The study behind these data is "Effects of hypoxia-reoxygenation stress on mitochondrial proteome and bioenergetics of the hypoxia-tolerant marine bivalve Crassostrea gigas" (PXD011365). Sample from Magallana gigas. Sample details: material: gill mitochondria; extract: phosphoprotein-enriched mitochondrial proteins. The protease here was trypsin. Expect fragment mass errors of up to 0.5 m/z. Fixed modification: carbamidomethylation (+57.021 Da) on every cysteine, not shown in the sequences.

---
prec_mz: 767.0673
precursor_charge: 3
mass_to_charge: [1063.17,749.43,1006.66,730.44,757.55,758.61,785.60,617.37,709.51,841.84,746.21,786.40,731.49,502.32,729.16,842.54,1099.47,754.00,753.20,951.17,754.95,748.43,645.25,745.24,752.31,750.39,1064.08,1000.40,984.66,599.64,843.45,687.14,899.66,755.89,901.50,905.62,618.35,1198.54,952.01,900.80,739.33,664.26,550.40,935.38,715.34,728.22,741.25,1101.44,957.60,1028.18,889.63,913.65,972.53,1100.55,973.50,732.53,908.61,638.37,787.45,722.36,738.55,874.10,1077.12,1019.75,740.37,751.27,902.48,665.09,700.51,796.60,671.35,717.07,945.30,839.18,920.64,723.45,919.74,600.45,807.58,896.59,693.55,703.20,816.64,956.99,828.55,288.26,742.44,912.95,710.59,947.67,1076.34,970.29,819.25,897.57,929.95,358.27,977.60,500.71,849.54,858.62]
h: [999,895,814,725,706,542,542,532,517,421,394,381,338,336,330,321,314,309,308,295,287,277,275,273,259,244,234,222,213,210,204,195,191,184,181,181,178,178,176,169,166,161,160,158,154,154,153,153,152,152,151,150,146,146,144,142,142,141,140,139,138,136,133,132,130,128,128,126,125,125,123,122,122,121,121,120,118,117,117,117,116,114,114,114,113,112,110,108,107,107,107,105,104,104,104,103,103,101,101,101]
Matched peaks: 288.26: y2, 502.32: y4, 617.37: y5, 730.44: y6, 972.53: y8, 757.55: y13^2+, 901.50: b8, 1000.40: b9, 1099.47: b10, 550.40: b10^2+, 1198.54: b11, 729.16: b13^2+, 785.60: b14^2+, 841.84: b15^2+, 899.66: b16^2+, 956.99: b17^2+, 1006.66: b18^2+, 1063.17: b19^2+, 618.35: y5 isotope, 731.49: y6 isotope, 902.48: b8 isotope
Peptide: VDM(ox)EPVVDVVVEEIIDDVIR, 90%
Mods: oxidation on M3; Formula: C100H167N23O36S; Monoisotopic mass: 2298.1665 Da; Error: +5.9 ppm; Matched intensity: 35%; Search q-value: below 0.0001; Measured neutral mass: 2298.180 Da; Residues whose order the peaks leave open: V1-V7